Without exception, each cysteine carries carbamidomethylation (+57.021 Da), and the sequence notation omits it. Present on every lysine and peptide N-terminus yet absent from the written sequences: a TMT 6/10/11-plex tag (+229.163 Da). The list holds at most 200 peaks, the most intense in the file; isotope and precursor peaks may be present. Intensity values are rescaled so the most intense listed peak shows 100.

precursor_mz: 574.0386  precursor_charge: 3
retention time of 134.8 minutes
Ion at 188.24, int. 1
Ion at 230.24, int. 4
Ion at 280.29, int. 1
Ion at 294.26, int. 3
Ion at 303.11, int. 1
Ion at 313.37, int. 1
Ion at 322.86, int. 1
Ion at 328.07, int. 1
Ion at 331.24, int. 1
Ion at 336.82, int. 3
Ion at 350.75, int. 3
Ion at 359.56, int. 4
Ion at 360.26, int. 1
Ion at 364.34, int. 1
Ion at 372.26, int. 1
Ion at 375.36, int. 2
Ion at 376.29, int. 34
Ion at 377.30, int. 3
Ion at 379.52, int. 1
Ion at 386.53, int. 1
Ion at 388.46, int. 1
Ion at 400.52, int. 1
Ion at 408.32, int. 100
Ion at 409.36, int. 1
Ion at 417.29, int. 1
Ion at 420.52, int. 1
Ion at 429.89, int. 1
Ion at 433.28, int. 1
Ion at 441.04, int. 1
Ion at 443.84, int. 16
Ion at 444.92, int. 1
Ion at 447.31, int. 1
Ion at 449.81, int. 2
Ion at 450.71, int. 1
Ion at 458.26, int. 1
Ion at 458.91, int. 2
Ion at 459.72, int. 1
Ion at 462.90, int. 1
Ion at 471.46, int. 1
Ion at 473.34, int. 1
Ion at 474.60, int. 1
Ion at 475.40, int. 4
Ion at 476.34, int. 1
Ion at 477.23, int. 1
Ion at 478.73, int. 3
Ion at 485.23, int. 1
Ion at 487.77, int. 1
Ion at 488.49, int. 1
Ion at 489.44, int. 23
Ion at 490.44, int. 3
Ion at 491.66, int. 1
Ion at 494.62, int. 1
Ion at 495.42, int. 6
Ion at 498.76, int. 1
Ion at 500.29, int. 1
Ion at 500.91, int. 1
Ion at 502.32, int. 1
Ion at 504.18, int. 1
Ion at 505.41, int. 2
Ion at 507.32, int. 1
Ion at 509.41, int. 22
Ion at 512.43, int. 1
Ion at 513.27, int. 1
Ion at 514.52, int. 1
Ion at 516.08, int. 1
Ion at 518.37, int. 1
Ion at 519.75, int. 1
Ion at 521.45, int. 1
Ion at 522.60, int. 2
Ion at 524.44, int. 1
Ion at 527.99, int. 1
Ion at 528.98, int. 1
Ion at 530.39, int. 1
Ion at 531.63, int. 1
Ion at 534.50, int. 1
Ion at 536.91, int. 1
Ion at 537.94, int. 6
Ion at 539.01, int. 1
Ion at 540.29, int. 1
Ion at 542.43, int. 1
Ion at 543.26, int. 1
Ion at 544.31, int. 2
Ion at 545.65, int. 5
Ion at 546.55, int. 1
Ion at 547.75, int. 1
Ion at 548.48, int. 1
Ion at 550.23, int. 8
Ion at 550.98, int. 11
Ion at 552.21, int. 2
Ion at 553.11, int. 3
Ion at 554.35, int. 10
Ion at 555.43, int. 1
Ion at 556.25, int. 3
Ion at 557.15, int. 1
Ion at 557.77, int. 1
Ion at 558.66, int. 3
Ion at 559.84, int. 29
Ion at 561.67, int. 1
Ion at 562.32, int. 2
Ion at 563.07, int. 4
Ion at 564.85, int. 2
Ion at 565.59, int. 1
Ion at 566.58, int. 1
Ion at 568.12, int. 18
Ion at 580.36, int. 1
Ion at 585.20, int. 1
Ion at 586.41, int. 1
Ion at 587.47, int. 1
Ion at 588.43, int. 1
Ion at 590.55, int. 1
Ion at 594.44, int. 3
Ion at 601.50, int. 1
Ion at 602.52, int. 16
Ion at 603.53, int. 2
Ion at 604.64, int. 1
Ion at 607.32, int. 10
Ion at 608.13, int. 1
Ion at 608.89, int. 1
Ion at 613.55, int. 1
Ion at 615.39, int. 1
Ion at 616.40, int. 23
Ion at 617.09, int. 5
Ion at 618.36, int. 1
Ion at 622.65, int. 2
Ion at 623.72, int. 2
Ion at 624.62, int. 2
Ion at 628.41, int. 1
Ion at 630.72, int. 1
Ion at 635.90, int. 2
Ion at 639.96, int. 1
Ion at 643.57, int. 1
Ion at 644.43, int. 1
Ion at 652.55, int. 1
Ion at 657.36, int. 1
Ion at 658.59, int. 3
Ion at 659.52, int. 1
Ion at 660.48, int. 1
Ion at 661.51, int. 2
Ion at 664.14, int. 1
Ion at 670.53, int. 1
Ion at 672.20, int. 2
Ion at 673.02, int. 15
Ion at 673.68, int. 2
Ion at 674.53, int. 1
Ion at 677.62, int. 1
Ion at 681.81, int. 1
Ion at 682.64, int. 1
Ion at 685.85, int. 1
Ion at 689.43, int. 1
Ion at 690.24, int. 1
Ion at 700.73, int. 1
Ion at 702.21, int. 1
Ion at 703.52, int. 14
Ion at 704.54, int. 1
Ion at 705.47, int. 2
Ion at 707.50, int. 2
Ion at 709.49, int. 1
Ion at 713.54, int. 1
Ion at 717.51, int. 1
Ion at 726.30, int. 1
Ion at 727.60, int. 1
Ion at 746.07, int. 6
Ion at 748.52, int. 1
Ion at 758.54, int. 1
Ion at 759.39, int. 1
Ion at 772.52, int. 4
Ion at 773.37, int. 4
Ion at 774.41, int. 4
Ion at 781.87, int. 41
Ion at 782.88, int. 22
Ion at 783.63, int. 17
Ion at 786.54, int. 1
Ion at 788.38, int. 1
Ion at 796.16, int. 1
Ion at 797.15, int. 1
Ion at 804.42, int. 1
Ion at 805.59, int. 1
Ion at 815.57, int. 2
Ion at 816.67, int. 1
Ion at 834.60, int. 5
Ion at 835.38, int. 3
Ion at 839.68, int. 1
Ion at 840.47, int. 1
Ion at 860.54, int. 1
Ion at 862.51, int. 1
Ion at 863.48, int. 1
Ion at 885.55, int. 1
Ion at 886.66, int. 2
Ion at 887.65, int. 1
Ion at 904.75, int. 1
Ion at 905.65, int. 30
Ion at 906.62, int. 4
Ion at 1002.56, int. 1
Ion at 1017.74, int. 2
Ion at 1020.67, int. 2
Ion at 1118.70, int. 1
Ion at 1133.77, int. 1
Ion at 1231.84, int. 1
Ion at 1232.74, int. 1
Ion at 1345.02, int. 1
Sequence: KLDAMTLIK
Chance of being right: 0.99
Molecular formula: C70[13C]12H145N14[15N]3O19S | Mass error: +0.2 ppm | Cleavages seen: 8 of 8 | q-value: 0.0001 | Taxon: Homo sapiens | Observed mass: 1719.094 Da | Residues whose order the peaks leave open: none
Marked peaks: 376.29 y1; 489.44 y2; 602.52 y3; 703.52 y4; 834.60 y5; 905.65 y6; 294.26 b1^2+; 350.75 b2^2+; 408.32 b3^2+; 443.84 b4^2+; 1017.74 b5; 509.41 b5^2+; 559.84 b6^2+; 616.40 b7^2+; 673.02 b8^2+; 550.98 b6-H2O^2+; 607.32 b7-H2O^2+; 568.12 parent-H2O^3+; 377.30 y1 M+1; 490.44 y2 M+1; 603.53 y3 M+1; 704.54 y4 M+1; 906.62 y6 M+1

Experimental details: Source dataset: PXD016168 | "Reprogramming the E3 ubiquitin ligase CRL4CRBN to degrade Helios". Origin (species): Homo sapiens. Digestion: trypsin. For these measurements the instrument was Orbitrap Fusion Lumos and fragmentation was done by CID. Fragment masses are of low resolution, good to about 0.5 m/z.